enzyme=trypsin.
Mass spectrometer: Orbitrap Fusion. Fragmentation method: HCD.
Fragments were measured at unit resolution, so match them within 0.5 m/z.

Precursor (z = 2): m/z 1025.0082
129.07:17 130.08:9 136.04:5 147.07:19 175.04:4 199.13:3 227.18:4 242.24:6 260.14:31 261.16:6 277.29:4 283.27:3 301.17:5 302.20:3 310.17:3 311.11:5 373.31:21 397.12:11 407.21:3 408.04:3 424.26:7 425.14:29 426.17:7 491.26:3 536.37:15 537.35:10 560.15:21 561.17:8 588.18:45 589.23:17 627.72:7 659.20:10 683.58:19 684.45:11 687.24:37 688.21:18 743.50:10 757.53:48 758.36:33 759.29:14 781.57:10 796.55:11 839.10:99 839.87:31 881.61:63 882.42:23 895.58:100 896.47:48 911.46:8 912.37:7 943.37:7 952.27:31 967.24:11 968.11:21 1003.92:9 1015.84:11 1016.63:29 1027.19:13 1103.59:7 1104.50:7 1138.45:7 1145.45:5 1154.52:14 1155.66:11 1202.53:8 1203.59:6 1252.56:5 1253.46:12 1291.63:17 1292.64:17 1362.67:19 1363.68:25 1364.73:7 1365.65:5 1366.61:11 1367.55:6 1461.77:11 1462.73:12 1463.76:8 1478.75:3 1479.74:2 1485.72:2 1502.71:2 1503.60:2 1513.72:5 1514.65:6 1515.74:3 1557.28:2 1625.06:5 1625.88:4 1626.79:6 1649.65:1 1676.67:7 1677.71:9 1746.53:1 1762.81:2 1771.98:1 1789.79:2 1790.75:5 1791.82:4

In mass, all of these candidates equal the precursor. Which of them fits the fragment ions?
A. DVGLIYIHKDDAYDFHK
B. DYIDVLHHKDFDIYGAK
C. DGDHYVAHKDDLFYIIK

C fits best.

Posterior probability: 0.99
Marked peaks:
147.07 → y1
260.14 → y2
373.31 → y3
536.37 → y4
796.55 → y6
911.46 → y7
1154.52 → y9
1291.63 → y10
1362.67 → y11
1461.77 → y12
881.61 → y14++
425.14 → b4
588.18 → b5
687.24 → b6
1138.45 → b10
1253.46 → b11
1366.61 → b12
1513.72 → b13
757.53 → b13++
1676.67 → b14
839.10 → b14++
1789.79 → b15
895.58 → b15++
952.27 → b16++
129.07 → y1-H2O
242.24 → y2-H2O
407.21 → b4-H2O
397.12 → a4
560.15 → a5
659.20 → a6
1015.84 → p-H2O++
136.04 → imm(Y)
426.17 → b4 isotope
589.23 → b5 isotope
688.21 → b6 isotope
1155.66 → y9 isotope
1292.64 → y10 isotope
1367.55 → b12 isotope
1462.73 → y12 isotope
1514.65 → b13 isotope
1677.71 → b14 isotope